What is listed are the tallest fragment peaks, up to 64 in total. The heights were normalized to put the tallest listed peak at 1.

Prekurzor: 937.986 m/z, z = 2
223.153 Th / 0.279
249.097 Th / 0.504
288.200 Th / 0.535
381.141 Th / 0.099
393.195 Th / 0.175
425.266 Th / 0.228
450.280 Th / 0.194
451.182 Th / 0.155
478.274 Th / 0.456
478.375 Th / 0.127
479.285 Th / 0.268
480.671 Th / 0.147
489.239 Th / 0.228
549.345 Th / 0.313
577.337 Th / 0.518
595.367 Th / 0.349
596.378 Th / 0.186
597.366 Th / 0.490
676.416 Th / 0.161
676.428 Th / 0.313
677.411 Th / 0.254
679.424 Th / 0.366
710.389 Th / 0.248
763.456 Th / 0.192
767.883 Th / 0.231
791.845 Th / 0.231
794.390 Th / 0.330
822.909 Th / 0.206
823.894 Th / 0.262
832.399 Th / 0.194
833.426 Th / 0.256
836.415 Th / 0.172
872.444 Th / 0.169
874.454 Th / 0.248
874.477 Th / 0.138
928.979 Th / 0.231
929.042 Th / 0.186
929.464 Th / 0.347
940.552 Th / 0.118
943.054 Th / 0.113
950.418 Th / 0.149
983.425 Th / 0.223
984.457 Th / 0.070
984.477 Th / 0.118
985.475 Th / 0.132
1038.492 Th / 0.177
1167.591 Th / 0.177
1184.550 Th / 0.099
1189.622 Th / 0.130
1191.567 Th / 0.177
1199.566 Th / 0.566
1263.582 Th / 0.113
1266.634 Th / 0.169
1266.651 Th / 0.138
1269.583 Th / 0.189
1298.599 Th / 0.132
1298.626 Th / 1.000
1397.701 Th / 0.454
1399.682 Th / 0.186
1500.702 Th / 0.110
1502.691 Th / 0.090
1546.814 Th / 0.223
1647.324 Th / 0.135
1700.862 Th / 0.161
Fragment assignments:
288.200  y2+
425.266  y3+
450.280  a4+
478.274  b4+
577.337  b5+
595.367  y5+
676.416  b6+
710.389  y6+
763.456  b7+
767.883  y13++
794.390  b14++
822.909  y14-H2O++
872.444  y15-H2O++
874.477  b8-NH3+
928.979  precursor-H2O++
929.464  precursor-NH3++
984.477  y8+
985.475  y8+ 13C
1199.566  y10+
1263.582  b11-NH3+
1298.626  y11+
1397.701  y12+
1700.862  b15+
Best hit: LVQHVVSQNC[Carbamidomethyl]DGLHLR (prob. 99%)
Modifications: carbamidomethylation on C10; Chemical formula: C79H131N27O24S; Monoisotopic mass: 1873.9581 Da; Bond coverage: 11 of 15; Protein match: NAD-dependent protein deacetylase sirtuin-7 (Sirt7, Q8BKJ9); Location: 161-176; Organism: Mus musculus; Order not fixed by the main ion series: L1-Q3, N9-C10, G12-L13

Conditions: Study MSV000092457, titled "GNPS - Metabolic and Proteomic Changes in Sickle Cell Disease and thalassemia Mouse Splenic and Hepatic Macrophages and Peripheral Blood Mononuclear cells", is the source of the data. The sample was prepared from Mus musculus. Sample details: material: spleen macrophages; health: beta-thalassemia; genotype: Hbbth3/+ (heterozygous beta1/beta2 globin deletion). Protein cleavage by trypsin. The mass spectrometer used for acquisition was timsTOF Pro 2.